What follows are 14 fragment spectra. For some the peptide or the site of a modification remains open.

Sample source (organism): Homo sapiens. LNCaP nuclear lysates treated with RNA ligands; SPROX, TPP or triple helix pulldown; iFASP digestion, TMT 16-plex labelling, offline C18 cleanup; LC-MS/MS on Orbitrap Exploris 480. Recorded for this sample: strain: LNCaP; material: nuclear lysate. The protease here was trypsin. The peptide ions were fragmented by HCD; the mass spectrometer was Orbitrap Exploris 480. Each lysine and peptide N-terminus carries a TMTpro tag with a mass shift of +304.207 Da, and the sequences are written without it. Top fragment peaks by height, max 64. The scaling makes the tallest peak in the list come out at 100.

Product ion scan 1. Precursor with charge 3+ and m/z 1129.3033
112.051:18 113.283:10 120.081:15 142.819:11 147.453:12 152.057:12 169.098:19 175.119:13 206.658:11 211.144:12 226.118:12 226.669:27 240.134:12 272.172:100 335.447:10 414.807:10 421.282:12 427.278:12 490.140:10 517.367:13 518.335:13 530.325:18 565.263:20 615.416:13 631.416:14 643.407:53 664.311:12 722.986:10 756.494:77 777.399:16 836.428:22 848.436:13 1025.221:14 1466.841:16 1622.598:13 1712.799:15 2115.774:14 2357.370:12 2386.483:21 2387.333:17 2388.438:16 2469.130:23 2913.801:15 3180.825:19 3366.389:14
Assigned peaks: 175.119: y1, 272.172: y2, 836.428: y8, 1466.841: y14, 530.325: b3, 643.407: b4, 756.494: b5, 615.416: a4, 240.134: internal APA, 421.282: internal LLPP, 518.335: internal PPPLL, 565.263: internal PPPTGD, 631.416: internal PPPLLL, 664.311: internal PPPPQM[Oxidation], 120.081: imm F
Hits: {"GPALLPPPPQM[Oxidation]LAPAFPPPLLLPPPTGDPR as its M+1 isotope": 0.55}

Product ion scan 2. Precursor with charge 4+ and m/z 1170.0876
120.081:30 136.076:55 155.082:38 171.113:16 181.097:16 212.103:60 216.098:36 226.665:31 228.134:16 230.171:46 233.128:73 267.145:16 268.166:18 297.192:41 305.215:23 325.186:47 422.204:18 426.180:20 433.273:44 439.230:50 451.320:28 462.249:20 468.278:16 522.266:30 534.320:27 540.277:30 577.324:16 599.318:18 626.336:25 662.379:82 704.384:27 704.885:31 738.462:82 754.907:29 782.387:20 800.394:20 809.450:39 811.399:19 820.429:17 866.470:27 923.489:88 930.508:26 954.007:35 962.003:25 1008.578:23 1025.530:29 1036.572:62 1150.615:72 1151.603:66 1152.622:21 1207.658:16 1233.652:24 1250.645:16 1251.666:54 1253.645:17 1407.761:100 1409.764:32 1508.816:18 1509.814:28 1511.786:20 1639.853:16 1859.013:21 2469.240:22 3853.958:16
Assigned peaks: 451.320: y1, 738.462: y3, 1407.761: y10, 704.384: y10^2, 1508.816: y11, 754.907: y11^2, 1639.853: y12, 820.429: y12^2, 954.007: y15^2, 433.273: b1, 534.320: b2, 662.379: b3, 809.450: b4, 866.470: b5, 923.489: b6, 1036.572: b7, 1150.615: b8, 1251.666: b9, 1511.786: b11, 1233.652: b9-H2O, 1008.578: a7, 155.082: internal PG, 171.113: internal GL, 212.103: internal PGG, 216.098: internal NT, 228.134: internal LN, 268.166: internal PGL, 325.186: internal PGGL, 439.230: internal PGGLN, 540.277: internal PGGLNT, 120.081: imm F, 136.076: imm Y, 305.215: tag ion, 704.885: y10^2 13C, 1509.814: y11 13C
Hits: {"QTQFGGLNTPYPGGLNTPYPGGM[Oxidation]TPGLMTPGTGELDMRK as its M+1 isotope": 0.55, "QTQFGGLNTPYPGGLN[Deamidated]TPYPGGM[Oxidation]TPGLMTPGTGELDMRK": 0.25}
The extra dalton could be deamidation or an isotope peak.

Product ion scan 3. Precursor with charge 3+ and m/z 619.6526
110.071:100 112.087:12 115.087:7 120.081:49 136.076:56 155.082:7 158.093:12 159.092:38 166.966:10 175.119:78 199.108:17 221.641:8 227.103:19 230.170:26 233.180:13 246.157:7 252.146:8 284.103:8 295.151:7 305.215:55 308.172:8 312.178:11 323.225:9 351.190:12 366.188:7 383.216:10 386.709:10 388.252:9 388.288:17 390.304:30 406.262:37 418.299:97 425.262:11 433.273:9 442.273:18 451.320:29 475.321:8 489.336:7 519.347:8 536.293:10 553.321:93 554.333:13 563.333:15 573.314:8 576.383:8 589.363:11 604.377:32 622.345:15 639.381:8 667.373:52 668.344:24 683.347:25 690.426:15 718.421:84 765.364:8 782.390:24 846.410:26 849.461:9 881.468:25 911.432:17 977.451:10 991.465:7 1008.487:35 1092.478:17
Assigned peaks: 175.119: y1, 246.157: y2, 383.216: y3, 553.321: y5, 668.344: y6, 782.390: y7, 911.432: y8, 1008.487: y9, 418.299: b1, 604.377: b2, 718.421: b3, 849.461: b4, 158.093: y1-NH3, 366.188: y3-NH3, 536.293: y5-NH3, 765.364: y7-NH3, 991.465: y9-NH3, 390.304: a1, 576.383: a2, 690.426: a3, 199.108: internal PE-CO, 227.103: internal PE, 308.172: internal GLH, 110.071: imm H, 112.087: imm R-NH3, 159.092: imm W, 305.215: tag ion
Hits: {"LWNMPENN[Deamidated]GLHAR": 0.98}
Species: Homo sapiens
Stretches of unproven order: G9-L10

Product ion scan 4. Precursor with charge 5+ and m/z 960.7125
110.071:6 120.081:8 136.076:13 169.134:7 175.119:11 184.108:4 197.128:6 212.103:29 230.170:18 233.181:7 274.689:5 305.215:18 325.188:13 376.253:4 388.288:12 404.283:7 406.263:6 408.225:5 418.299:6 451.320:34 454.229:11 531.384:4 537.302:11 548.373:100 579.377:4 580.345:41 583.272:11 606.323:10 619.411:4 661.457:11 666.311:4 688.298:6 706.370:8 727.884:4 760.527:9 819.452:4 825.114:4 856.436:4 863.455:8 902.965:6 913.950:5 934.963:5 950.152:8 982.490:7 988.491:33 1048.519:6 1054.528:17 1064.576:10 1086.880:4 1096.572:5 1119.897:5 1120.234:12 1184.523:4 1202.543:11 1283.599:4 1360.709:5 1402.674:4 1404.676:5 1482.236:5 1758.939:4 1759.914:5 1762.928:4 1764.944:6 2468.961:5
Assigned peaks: 451.320: y1, 548.373: y2, 274.689: y2^2, 661.457: y3, 760.527: y4, 727.884: b7^2, 856.436: b9^2, 913.950: b10^2, 825.114: b13^3, 863.455: b14^3, 950.152: b16^3, 1482.236: b17^2, 988.491: b17^3, 1054.528: b19^3, 1086.880: b20^3, 1119.897: b21^3, 325.188: internal PNI, 408.225: internal PVPN, 454.229: internal PNIE, 583.272: internal PNIEE, 606.323: internal PTPVPN, 819.452: internal QKEE, 305.215: tag ion, 1120.234: b21^3 13C
Hits: {"SQKEEDEQEDLTKDMEDPTPVPNIEEVVLPK as its M+1 isotope": 0.80, "SQKEEDEQEDLTKDMEDPTPVPN[Deamidated]IEEVVLPK": 0.10}
The extra dalton could be deamidation or an isotope peak.
Species: Homo sapiens

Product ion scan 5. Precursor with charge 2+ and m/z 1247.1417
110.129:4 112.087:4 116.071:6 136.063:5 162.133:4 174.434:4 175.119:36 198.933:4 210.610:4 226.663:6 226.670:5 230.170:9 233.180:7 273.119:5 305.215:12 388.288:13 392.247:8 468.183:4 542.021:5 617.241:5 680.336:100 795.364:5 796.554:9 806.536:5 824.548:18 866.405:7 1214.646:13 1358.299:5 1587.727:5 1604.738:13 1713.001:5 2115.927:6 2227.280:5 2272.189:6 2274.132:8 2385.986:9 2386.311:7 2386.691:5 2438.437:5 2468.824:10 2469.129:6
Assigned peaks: 175.119: y1, 680.336: y6, 795.364: y7, 866.405: y8, 392.247: b1, 824.548: b2, 273.119: y2-NH3, 1604.738: y16-CH4SO, 806.536: b2-H2O, 796.554: a2, 1214.646: p-CH4SO^2, 112.087: imm R-NH3, 305.215: tag ion
Hits: {"SKPGAAM[Oxidation]VEMADGYAVDR as its M+1 isotope": 0.55, "SKPGAAMVEM[Oxidation]ADGYAVDR as its M+1 isotope": 0.35}
Positional isomers that this scan does not fully resolve.
Species: Homo sapiens

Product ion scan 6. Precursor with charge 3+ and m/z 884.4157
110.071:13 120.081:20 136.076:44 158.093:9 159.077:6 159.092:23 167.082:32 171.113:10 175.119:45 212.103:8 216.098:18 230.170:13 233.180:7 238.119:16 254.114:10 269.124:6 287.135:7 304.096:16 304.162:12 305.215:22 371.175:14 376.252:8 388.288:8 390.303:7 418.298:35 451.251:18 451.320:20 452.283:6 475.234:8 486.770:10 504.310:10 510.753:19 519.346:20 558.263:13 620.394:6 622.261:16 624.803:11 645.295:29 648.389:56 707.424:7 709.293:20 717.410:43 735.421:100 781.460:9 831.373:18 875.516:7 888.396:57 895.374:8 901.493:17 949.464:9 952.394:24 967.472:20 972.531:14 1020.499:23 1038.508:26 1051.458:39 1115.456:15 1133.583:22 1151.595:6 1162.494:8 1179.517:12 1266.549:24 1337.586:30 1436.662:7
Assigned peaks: 175.119: y1, 304.162: y2, 622.261: y5, 709.293: y6, 895.374: y7, 952.394: y8, 1115.456: y9, 418.298: b1, 519.346: b2, 648.389: b3, 735.421: b4, 967.472: b6, 1038.508: b7, 1151.595: b8, 158.093: y1-NH3, 287.135: y2-NH3, 558.263: y5-CH4SO, 645.295: y6-CH4SO, 831.373: y7-CH4SO, 888.396: y8-CH4SO, 1051.458: y9-CH4SO, 1179.517: y10-CH4SO, 1266.549: y11-CH4SO, 1337.586: y12-CH4SO, 1436.662: y13-CH4SO, 717.410: b4-H2O, 949.464: b6-H2O, 1020.499: b7-H2O, 1133.583: b8-H2O, 390.303: a1, 620.394: a3, 707.424: a4, 159.077: internal AS, 171.113: internal VA, 216.098: internal SQ, 304.096: internal PC[Dioxidation]A, 136.076: imm Y, 159.092: imm W, 305.215: tag ion
Hits: {"LTESPC[Dioxidation]ALVASQYGWSGNM[Oxidation]ER": 0.90}
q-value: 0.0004
Species: Homo sapiens
Stretches of unproven order: P5-C6, V9-Q12, G17-M19

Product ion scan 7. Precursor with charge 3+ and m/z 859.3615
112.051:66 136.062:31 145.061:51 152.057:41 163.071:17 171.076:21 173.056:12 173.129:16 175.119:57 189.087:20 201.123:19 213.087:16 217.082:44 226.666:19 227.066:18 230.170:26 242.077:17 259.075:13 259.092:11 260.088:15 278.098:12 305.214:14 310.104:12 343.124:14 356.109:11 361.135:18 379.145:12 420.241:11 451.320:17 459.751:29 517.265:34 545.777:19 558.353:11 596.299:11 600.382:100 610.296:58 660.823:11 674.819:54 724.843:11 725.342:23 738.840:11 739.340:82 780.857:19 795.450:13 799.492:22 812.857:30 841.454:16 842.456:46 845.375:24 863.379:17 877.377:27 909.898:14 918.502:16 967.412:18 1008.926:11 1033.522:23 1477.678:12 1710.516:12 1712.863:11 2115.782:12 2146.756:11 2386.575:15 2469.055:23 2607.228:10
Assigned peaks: 163.071: y2, 278.098: y3, 379.145: y4, 2115.782: y20, 918.502: b6, 459.751: b6^2, 1033.522: b7, 517.265: b7^2, 545.777: b8^2, 610.296: b9^2, 674.819: b10^2, 1477.678: b11, 739.340: b11^2, 812.857: b12^2, 877.377: b13^2, 145.061: y2-H2O, 260.088: y3-H2O, 361.135: y4-H2O, 305.214: tag ion
Hits: {"RSGPTDDGEEEM[Oxidation]EEDTVTN[Deamidated]GS": 0.99}
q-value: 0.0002
Species: Homo sapiens
Stretches of unproven order: S2-D6, E14-V17, G20-S21

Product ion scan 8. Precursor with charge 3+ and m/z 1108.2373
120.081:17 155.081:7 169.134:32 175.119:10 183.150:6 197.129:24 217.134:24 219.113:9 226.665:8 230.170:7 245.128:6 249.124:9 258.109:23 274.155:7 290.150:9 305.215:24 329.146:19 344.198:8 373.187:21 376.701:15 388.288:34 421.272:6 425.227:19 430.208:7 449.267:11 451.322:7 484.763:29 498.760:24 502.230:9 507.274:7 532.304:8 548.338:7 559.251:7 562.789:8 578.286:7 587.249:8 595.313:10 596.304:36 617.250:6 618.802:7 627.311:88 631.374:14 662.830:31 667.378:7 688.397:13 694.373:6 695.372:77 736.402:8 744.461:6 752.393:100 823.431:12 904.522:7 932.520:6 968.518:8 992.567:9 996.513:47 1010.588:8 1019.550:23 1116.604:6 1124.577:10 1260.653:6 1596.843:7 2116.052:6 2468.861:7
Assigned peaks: 578.286: y5, 1010.588: y6, 1596.843: y12, 449.267: b2, 596.304: b3, 695.372: b4, 752.393: b5, 996.513: b7, 1124.577: b8, 992.567: y6-H2O, 532.304: b3-CH4SO, 631.374: b4-CH4SO, 688.397: b5-CH4SO, 932.520: b7-CH4SO, 1260.653: b10-CH4SO, 421.272: a2, 667.378: a4, 968.518: a7, 290.150: internal AAF, 329.146: internal QEA, 344.198: internal PVF, 373.187: internal PFQ, 430.208: internal GPFQ, 502.230: internal PFQE, 587.249: internal PVSGMD, 736.402: internal GMDK, 744.461: internal DKPV, 120.081: imm F, 305.215: tag ion
Hits: {"GSM[Oxidation]VGPFQEAAFALPVSGMDKPVFTD": 0.90}
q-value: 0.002
Species: Homo sapiens
Stretches of unproven order: G1-S2, P6-F7, E9-L14, P15-D20, P22-D26

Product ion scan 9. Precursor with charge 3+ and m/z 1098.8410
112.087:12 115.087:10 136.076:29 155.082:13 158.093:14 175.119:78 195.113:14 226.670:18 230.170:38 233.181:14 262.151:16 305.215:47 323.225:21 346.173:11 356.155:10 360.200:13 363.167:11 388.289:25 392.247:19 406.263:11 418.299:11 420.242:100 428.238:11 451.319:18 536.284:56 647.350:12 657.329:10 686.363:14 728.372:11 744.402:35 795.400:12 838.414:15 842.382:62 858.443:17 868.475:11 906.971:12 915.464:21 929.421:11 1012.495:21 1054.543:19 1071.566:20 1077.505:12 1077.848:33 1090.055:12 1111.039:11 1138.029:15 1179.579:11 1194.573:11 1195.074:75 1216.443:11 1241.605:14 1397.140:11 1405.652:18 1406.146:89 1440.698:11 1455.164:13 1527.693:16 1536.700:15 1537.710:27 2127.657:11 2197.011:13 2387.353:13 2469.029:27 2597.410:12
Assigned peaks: 175.119: y1, 262.151: y2, 647.350: y6, 744.402: y7, 858.443: y8, 915.464: y9, 1071.566: y10, 536.284: y10^2, 838.414: y16^2, 420.242: b1, 842.382: b5, 1012.495: b7, 158.093: y1-NH3, 346.173: y3-NH3, 1054.543: y10-NH3, 392.247: a1, 112.087: imm R-NH3, 136.076: imm Y, 305.215: tag ion
Hits: {"N[Deamidated]GSYDIGM[Oxidation]ACGVESMSLADRGNPGNITSR as its M+1 isotope": 0.90}
Species: Homo sapiens
Stretches of unproven order: G2-D5, I6-G7, M8-E13, S14-D19, G24-T27

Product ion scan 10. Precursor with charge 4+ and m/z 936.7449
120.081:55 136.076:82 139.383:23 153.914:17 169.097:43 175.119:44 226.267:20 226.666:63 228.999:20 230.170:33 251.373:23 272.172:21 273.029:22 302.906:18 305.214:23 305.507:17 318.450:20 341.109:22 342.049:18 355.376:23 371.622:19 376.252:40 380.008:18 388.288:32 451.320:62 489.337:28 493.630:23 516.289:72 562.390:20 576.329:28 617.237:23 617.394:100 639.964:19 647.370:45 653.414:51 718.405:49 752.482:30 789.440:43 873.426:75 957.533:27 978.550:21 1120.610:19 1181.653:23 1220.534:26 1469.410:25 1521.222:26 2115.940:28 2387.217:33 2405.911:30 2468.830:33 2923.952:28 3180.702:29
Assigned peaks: 451.320: y1, 653.414: y3, 752.482: y4, 1181.653: y8, 376.252: b1, 489.337: b2, 617.394: b3, 957.533: b7, 136.076: imm Y, 305.214: tag ion
Hits: {"AIQPDAGYYNDLVPPIGMLNNPM[Oxidation]NAVTTK as its M+2 isotope": 0.70, "AIQPDAGYYN[Deamidated]DLVPPIGMLNNPM[Oxidation]NAVTTK as its M+1 isotope": 0.05, "AIQPDAGYYNDLVPPIGMLNN[Deamidated]PM[Oxidation]NAVTTK as its M+1 isotope": 0.05}
The extra dalton could be deamidation or an isotope peak.
Species: Homo sapiens

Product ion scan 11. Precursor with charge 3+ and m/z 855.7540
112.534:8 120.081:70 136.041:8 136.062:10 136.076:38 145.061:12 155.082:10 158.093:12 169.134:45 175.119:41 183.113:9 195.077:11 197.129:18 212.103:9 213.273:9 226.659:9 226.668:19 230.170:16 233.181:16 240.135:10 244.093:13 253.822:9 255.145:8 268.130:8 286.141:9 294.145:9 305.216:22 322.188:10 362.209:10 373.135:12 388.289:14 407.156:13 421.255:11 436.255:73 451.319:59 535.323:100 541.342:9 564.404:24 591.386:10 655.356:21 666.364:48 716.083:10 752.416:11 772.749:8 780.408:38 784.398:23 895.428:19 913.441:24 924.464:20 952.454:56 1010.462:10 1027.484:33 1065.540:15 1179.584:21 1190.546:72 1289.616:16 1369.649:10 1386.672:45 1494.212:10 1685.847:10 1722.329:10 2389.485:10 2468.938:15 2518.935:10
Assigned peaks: 175.119: y1, 322.188: y2, 421.255: y3, 655.356: y5, 784.398: y6, 913.441: y7, 1027.484: y8, 1190.546: y9, 1289.616: y10, 1386.672: y11, 436.255: b1, 535.323: b2, 666.364: b3, 780.408: b4, 895.428: b5, 952.454: b6, 1065.540: b7, 1179.584: b8, 158.093: y1-NH3, 1010.462: y8-NH3, 1369.649: y11-NH3, 752.416: a4, 924.464: a6, 169.134: internal PV-CO, 197.129: internal PV, 212.103: internal NP, 244.093: internal NE, 286.141: internal N[Deamidated]GL, 373.135: internal NEE, 407.156: internal YNE, 120.081: imm F, 136.076: imm Y, 305.216: tag ion
Hits: {"MVMNN[Deamidated]GLNPVYNEESFVFR": 0.98}
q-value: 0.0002
Species: Homo sapiens
Stretches of unproven order: S15-F16

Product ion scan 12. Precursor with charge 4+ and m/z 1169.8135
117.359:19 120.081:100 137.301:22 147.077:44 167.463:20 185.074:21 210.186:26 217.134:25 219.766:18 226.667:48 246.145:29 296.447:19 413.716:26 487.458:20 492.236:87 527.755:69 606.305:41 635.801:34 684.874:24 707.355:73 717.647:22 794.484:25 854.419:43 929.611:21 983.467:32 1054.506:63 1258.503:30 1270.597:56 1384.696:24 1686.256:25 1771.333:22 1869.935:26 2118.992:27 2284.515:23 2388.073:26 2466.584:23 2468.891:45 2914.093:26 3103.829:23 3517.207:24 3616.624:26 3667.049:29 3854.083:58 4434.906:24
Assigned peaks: 147.077: y1, 246.145: y2, 606.305: b3, 707.355: b4, 854.419: b5, 983.467: b6, 1054.506: b7, 1270.597: b9, 120.081: imm F
Hits: {"ADDTFEALCIEPFSSPPELPDVM[Oxidation]KPQDSGSSANEQAVQ as its M+2 isotope": 0.45, "ADDTFEALCIEPFSSPPELPDVM[Oxidation]KPQDSGSSAN[Deamidated]EQAVQ as its M+1 isotope": 0.10}
The extra dalton could be deamidation or an isotope peak.

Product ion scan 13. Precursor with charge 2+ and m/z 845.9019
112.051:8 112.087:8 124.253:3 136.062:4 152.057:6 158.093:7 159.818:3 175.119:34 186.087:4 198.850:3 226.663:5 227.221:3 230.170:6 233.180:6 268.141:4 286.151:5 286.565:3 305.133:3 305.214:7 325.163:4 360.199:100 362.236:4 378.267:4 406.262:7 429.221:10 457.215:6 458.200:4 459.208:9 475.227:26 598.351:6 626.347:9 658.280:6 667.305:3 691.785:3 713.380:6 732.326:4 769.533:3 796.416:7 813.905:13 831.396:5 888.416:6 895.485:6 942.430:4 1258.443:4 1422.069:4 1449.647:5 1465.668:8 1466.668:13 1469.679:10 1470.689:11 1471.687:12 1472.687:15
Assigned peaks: 175.119: y1, 360.199: y3, 475.227: y4, 732.326: y6, 831.396: y7, 406.262: b1, 626.347: b3, 713.380: b4, 158.093: y1-NH3, 286.151: y2-NH3, 457.215: y4-H2O, 458.200: y4-NH3, 796.416: b5-CH4SO, 895.485: b6-CH4SO, 378.267: a1, 598.351: a3, 813.905: p-CH4SO^2, 186.087: internal GQ, 112.087: imm R-NH3, 305.214: tag ion
Hits: {"TGYSM[Oxidation]VQEN[Deamidated]GQR": 0.99}
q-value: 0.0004
Species: Homo sapiens
Stretches of unproven order: G2-Y3, Q7-E8, G10-Q11

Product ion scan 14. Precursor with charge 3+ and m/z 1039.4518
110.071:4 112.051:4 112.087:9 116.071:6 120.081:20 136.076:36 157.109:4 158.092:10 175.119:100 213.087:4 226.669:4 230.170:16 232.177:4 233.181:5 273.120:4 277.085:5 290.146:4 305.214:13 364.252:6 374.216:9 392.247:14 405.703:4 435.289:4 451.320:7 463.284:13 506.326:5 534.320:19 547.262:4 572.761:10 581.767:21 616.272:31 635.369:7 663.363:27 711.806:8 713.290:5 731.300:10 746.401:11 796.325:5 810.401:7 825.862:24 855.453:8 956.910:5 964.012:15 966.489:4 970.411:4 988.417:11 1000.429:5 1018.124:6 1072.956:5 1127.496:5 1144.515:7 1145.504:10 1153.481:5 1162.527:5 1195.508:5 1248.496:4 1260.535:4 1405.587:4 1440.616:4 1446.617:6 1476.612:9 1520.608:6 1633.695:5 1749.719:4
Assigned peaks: 175.119: y1, 290.146: y2, 616.272: y4, 731.300: y5, 1162.527: y8, 581.767: y8^2, 711.806: y10^2, 825.862: y12^2, 956.910: y14^2, 1000.429: y15^2, 392.247: b1, 463.284: b2, 534.320: b3, 663.363: b4, 810.401: b5, 157.109: y1-H2O, 158.092: y1-NH3, 273.120: y2-NH3, 713.290: y5-H2O, 1144.515: y8-H2O, 1145.504: y8-NH3, 572.761: y8-H2O^2, 1405.587: y10-NH3, 1520.608: y11-NH3, 1633.695: y12-NH3, 746.401: b5-CH4SO, 966.489: b7-CH4SO, 364.252: a1, 435.289: a2, 506.326: a3, 635.369: a4, 1018.124: p-CH4SO^3, 277.085: internal EM[Oxidation], 547.262: internal FQRD, 112.087: imm R-NH3, 120.081: imm F, 136.076: imm Y, 305.214: tag ion
Hits: {"SAAEM[Oxidation]YGSSFDLDYD[Dehydrated]FQRDYYDR": 0.55, "SAAEM[Oxidation]YGSSFDLD[Dehydrated]YDFQRDYYDR": 0.25, "SAAEM[Oxidation]YGSSFDLDYDFQRD[Dehydrated]YYDR": 0.05}
Positional isomers that this scan does not fully resolve.
Species: Homo sapiens